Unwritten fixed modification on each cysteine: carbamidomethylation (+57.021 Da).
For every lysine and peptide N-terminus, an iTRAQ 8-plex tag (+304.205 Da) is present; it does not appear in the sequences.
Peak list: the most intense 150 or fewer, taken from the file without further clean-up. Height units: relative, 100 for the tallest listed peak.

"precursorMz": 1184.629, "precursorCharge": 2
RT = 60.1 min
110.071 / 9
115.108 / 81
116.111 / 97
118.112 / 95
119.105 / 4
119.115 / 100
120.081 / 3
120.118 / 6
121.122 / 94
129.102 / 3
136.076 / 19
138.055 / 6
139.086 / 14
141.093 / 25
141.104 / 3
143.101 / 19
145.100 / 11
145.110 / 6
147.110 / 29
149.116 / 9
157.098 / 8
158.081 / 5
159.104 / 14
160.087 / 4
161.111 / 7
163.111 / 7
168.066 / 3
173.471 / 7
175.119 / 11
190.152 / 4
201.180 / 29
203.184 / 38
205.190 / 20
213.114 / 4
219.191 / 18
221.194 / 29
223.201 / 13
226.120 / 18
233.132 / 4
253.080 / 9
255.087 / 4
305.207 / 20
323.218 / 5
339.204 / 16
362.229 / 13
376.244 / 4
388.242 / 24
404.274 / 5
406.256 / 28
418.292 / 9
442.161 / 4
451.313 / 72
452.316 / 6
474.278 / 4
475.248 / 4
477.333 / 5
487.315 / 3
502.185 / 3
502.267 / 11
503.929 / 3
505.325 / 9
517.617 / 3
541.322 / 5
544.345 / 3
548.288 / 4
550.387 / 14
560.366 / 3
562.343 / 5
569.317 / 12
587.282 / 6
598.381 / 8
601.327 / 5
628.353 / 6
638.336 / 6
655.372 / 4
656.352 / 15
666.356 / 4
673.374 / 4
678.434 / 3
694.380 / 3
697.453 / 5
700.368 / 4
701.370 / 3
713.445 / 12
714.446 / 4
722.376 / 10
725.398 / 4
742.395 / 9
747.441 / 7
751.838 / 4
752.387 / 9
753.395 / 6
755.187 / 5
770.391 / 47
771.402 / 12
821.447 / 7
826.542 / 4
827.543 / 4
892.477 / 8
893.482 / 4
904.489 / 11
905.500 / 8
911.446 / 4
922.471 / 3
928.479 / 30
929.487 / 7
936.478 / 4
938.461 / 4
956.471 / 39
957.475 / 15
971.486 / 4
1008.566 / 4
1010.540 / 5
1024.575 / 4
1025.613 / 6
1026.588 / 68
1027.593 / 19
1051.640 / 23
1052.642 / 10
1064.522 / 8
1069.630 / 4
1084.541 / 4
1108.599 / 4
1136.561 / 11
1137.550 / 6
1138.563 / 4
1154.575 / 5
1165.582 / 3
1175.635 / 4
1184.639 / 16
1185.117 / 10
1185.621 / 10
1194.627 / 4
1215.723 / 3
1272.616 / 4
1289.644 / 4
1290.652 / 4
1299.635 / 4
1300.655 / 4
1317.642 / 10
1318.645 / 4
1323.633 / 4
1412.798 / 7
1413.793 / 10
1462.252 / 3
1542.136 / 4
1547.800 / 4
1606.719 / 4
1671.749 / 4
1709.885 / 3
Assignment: TYSNWPTYPQLYVK
Chance of being right: 99%
Modifications: only the fixed ones
Monoisotopic mass: 2367.2724 Da
Share of listed intensity explained: 53%
Cleavages seen: 11 of 13
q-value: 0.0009
Precursor neutral mass: 2367.243 Da
Peaks accounted for: 115.108 [tag reporter]; 116.111 [tag reporter]; 118.112 [tag reporter]; 119.105 [tag reporter]; 119.115 [tag reporter]; 120.118 [tag reporter]; 121.122 [tag reporter]; 136.076 [immonium Y]; 406.256 [b1]; 451.313 [y1]; 452.316 [y1 isotope]; 541.322 [a2]; 550.387 [y2]; 569.317 [b2]; 587.282 [int(PTYPQ)]; 601.327 [int(PQLYV)]; 628.353 [a3]; 638.336 [b3-H2O]; 656.352 [b3]; 713.445 [y3]; 714.446 [y3 isotope]; 742.395 [a4]; 752.387 [b4-H2O]; 753.395 [b4-H2O isotope]; 770.391 [b4]; 826.542 [y4]; 827.543 [y4 isotope]; 928.479 [a5]; 929.487 [a5 isotope]; 938.461 [b5-H2O]; 956.471 [b5]; 957.475 [b5 isotope]; 1051.640 [y6]; 1052.642 [y6 isotope]; 1136.561 [b7-H2O]; 1137.550 [b7-NH3]; 1154.575 [b7]; 1175.635 [p-H2O(2+)]; 1184.639 [p(2+)]; 1289.644 [a8]; 1290.652 [a8 isotope]; 1299.635 [b8-H2O]; 1317.642 [b8]; 1318.645 [b8 isotope]; 1412.798 [y9]; 1413.793 [y9 isotope]

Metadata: Origin (species): Sus scrofa domesticus. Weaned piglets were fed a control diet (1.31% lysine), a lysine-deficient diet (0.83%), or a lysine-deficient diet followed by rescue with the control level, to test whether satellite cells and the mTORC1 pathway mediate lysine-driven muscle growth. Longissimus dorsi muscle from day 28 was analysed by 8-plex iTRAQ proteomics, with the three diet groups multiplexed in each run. Conditions of this sample: run type: fraction series; strain: Duroc x Landrace x Large White crossbred; material: longissimus dorsi skeletal muscle; multiplexed diets: control (1.31% lysine), lysine deficiency (0.83% lysine), lysine rescue, pooled reference; fraction: 10. Proteins were digested with trypsin. MS/MS on Orbitrap Fusion, fragmentation by HCD.